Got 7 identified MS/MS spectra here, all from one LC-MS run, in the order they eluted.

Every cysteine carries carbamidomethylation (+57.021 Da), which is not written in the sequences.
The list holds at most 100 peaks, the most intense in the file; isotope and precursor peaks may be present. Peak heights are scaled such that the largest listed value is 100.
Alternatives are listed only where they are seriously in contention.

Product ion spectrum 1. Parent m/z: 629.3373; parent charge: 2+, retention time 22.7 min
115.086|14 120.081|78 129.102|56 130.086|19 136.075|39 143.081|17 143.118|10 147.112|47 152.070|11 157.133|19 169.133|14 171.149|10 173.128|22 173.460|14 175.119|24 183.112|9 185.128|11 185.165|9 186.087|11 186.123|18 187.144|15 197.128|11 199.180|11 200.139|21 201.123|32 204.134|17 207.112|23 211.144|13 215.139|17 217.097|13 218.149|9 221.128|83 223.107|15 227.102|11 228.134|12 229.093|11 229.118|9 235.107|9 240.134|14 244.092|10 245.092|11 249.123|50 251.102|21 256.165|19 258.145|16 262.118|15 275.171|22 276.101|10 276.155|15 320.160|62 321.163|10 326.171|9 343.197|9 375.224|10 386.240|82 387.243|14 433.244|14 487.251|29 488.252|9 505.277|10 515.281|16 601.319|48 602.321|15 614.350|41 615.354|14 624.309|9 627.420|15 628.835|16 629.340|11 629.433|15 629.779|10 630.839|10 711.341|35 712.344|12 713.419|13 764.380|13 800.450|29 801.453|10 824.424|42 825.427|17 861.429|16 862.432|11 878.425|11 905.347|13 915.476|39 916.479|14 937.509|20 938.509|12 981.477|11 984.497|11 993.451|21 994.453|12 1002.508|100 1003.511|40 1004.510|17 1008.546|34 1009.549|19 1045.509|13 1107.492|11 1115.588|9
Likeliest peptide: AAISDSVVEPAAK 0.99
Assignments:
a2: 115.086
y1-H2O: 129.102
y1-NH3: 130.086
b2: 143.081
y1: 147.112
y2-H2O: 200.139
y2-NH3: 201.123
y2: 218.149
int PAA: 240.134
b3: 256.165
int VEP: 326.171
b4: 343.197
y4: 386.240
y4+i: 387.243
y5: 515.281
y6: 614.350
y6+i: 615.354
p^2: 629.340
y7: 713.419
y8: 800.450
y8+i: 801.453
y9: 915.476
y9+i: 916.479
y10-H2O: 984.497
y10: 1002.508
y10+i: 1003.511
y10+2i: 1004.510
y11: 1115.588
Looks chimeric with: TFAIISHPDAGK [z=2] - y2 204.134, b2 249.123, y3 275.171, b3 320.160, b4 433.244, y5 487.251, y6 624.309, y7 711.341, y8 824.424, y9 937.509, y10 1008.546

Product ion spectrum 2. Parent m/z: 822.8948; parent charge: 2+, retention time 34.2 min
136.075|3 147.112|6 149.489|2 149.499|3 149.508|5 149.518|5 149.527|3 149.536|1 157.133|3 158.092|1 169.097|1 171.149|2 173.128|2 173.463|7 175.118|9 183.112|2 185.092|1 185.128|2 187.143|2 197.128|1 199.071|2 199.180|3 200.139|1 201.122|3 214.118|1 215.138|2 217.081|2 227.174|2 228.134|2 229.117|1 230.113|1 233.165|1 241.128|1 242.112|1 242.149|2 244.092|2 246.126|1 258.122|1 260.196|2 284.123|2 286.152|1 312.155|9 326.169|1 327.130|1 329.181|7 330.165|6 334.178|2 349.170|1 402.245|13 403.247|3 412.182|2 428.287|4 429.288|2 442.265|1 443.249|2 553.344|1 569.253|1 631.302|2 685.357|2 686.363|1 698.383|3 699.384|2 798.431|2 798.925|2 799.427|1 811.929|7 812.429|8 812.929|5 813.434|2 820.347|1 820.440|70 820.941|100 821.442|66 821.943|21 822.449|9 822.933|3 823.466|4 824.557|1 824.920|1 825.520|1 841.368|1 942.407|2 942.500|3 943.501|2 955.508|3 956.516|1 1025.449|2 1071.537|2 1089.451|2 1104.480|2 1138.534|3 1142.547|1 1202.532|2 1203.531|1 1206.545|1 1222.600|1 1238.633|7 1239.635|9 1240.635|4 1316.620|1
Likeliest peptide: DTIIIM(+15.99)TSNAGYSDK 0.90
Assignments:
Imm-Y: 136.075
y1: 147.112
b2-H2O: 199.071
b2: 217.081
b3-H2O: 312.155
b3: 330.165
y3: 349.170
y8-H2O^2: 412.182
b4: 443.249
y5: 569.253
b6-H2O: 685.357
b6-H2O+i: 686.363
y8: 841.368
y9: 942.407
y10-CH4SO: 1025.449
y10: 1089.451
y11-CH4SO: 1138.534
y11: 1202.532
y11+i: 1203.531

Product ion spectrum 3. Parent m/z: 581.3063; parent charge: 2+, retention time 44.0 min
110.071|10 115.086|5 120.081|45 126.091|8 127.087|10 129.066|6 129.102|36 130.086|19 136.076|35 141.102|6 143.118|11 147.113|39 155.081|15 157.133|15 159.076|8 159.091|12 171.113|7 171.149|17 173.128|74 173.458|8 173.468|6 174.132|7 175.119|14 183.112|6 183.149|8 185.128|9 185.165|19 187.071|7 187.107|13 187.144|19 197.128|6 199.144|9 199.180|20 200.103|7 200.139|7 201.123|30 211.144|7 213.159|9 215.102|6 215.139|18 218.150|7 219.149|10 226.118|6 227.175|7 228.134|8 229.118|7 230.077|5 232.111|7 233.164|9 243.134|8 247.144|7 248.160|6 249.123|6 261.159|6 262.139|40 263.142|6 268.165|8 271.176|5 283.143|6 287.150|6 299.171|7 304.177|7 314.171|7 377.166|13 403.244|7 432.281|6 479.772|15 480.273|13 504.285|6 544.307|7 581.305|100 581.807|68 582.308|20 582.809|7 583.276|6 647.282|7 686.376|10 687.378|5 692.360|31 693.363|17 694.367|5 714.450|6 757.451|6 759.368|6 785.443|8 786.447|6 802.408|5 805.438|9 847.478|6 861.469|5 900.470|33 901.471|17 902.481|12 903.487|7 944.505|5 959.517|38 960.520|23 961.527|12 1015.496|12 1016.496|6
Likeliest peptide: FRVPWVDDK 0.99
Assignments:
Imm-F: 120.081
y1-H2O: 129.102
y1-NH3: 130.086
y1: 147.113
Imm-W: 159.091
y2: 262.139
y2+i: 263.142
b2-NH3: 287.150
b2: 304.177
y3: 377.166
b3: 403.244
p^2: 581.305
p^2+i: 581.807
p^2+2i: 582.308
p^2+3i: 582.809
b5: 686.376
b5+i: 687.378
a6: 757.451
y6: 759.368
b6: 785.443
b6+i: 786.447
b7: 900.470
b7+i: 901.471
b7+2i: 902.481
b7+3i: 903.487
b8: 1015.496
b8+i: 1016.496

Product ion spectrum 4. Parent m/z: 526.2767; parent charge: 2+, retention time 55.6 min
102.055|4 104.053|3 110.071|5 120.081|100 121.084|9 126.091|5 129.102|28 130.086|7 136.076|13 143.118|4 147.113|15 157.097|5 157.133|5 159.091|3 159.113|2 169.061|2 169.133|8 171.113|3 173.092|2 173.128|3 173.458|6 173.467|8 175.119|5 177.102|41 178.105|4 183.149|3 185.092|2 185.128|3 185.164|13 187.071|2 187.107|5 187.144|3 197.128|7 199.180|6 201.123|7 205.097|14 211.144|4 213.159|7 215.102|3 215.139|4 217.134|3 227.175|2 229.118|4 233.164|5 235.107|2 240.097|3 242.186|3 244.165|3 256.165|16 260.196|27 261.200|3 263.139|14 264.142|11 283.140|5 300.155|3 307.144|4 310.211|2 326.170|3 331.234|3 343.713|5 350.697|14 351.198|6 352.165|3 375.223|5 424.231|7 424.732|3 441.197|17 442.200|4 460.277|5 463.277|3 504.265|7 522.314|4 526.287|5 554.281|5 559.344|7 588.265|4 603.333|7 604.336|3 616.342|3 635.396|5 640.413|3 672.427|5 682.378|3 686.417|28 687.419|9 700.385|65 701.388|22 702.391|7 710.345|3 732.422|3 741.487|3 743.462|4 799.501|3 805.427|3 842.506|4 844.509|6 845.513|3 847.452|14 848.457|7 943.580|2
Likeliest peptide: GFFPVEDLK 0.99
Assignments:
Imm-E: 102.055
Imm-F: 120.081
Imm-F+i: 121.084
y1-H2O: 129.102
y1-NH3: 130.086
y1: 147.113
int PV-CO: 169.133
a2: 177.102
a2+i: 178.105
int PV: 197.128
int VE-CO: 201.123
b2: 205.097
int VE: 229.118
y2-H2O: 242.186
y2: 260.196
y2+i: 261.200
int PVE: 326.170
y6^2: 350.697
y6^2+i: 351.198
b3: 352.165
y3: 375.223
y7^2: 424.231
y7^2+i: 424.732
int PVED: 441.197
int PVED+i: 442.200
y4: 504.265
int PVEDL: 554.281
y5: 603.333
y5+i: 604.336
y6-H2O: 682.378
y6: 700.385
y6+i: 701.388
y6+2i: 702.391
y7: 847.452
y7+i: 848.457

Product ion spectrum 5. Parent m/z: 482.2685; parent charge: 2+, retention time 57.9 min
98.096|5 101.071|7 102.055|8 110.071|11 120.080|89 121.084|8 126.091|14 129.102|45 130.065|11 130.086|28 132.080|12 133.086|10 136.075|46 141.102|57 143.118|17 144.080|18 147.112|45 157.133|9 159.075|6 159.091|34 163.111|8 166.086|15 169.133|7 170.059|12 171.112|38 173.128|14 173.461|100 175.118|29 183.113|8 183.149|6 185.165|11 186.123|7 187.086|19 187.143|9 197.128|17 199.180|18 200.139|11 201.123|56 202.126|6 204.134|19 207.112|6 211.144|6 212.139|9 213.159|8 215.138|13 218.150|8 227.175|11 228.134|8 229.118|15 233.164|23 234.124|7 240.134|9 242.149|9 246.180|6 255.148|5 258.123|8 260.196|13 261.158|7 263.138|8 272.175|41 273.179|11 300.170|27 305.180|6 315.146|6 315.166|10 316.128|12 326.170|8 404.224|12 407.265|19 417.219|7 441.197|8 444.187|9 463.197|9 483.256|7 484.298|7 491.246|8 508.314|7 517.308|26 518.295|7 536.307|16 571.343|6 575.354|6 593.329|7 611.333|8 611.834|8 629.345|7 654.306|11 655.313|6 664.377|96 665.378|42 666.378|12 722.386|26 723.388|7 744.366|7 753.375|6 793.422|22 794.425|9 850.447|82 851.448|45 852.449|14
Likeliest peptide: LGAWEFLK 0.95
Assignments:
Imm-E: 102.055
Imm-F: 120.080
Imm-F+i: 121.084
y1-H2O: 129.102
y1-NH3: 130.086
a2: 143.118
y1: 147.112
Imm-W: 159.091
b2: 171.112
b3: 242.149
y2: 260.196
int GAW: 315.146
y3: 407.265
int GAWE: 444.187
int WEF: 463.197
y4-H2O: 518.295
y4: 536.307
y5: 722.386
y5+i: 723.388
y6: 793.422
y6+i: 794.425
y7: 850.447
y7+i: 851.448
y7+2i: 852.449

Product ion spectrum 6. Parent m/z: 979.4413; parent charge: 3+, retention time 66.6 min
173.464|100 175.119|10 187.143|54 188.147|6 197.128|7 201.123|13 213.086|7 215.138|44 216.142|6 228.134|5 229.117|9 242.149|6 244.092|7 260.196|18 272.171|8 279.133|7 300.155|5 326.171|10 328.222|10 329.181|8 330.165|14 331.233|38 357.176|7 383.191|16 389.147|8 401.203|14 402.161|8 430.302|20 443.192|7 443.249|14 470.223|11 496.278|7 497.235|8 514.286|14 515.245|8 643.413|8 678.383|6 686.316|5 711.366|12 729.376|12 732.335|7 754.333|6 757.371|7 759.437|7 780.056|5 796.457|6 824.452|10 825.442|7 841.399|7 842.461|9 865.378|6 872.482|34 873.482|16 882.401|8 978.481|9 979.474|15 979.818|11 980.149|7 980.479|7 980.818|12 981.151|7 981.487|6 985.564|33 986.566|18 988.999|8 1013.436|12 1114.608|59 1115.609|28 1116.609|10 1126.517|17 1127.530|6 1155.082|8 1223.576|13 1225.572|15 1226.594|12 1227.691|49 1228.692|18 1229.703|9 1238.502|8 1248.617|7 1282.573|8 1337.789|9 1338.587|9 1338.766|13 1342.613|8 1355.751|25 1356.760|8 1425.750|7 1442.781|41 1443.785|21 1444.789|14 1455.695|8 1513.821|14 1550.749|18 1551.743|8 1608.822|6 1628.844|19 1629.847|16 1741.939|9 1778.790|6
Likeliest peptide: LTTCANAGDYSTMPDIVLMQDNSYQK 0.90
Assignments:
a2: 187.143
a2+i: 188.147
b2-H2O: 197.128
b2: 215.138
b2+i: 216.142
b7: 732.335
y6: 754.333
y14^2: 841.399
y7-NH3: 865.378
y7: 882.401
y8: 1013.436
y9: 1126.517
y9+i: 1127.530
y10: 1225.572
b12-NH3: 1238.502
y13: 1550.749
y13+i: 1551.743

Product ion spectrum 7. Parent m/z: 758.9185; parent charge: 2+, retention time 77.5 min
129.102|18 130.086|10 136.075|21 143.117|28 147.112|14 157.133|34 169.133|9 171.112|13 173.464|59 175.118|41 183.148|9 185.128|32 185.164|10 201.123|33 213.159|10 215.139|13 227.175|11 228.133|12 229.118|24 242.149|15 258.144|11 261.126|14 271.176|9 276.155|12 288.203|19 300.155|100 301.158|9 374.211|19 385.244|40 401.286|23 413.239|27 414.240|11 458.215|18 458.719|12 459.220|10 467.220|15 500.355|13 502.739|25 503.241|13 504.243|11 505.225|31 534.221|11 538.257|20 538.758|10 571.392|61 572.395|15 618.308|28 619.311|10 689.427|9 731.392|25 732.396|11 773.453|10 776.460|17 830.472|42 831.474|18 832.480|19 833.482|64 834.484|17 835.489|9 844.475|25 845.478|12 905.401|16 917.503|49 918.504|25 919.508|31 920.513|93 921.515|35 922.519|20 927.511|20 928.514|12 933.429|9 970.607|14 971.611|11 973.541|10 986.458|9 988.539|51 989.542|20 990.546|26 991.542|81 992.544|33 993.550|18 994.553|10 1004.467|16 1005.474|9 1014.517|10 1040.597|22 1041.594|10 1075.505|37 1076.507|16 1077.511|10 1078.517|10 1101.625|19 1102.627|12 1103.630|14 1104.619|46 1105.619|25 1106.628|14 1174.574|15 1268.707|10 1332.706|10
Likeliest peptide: LADIIM(+15.99)ILINDEK 0.99
Assignments:
y1-H2O: 129.102
y1-NH3: 130.086
y1: 147.112
a2: 157.133
b2: 185.128
y2-H2O: 258.144
y2: 276.155
b3: 300.155
b3+i: 301.158
a4: 385.244
b4: 413.239
b4+i: 414.240
y4: 505.225
y5: 618.308
y5+i: 619.311
y6: 731.392
y6+i: 732.396
y7: 844.475
y7+i: 845.478
y8-CH4SO: 927.511
y8-CH4SO+i: 928.514
y9-CH4SO: 1040.597
y9-CH4SO+i: 1041.594
y11-CH4SO: 1268.707
y11: 1332.706

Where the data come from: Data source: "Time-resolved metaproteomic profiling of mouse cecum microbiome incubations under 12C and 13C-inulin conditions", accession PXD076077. Proteolysis was carried out with trypsin. MS2 spectra: HCD, acquired on Orbitrap Fusion.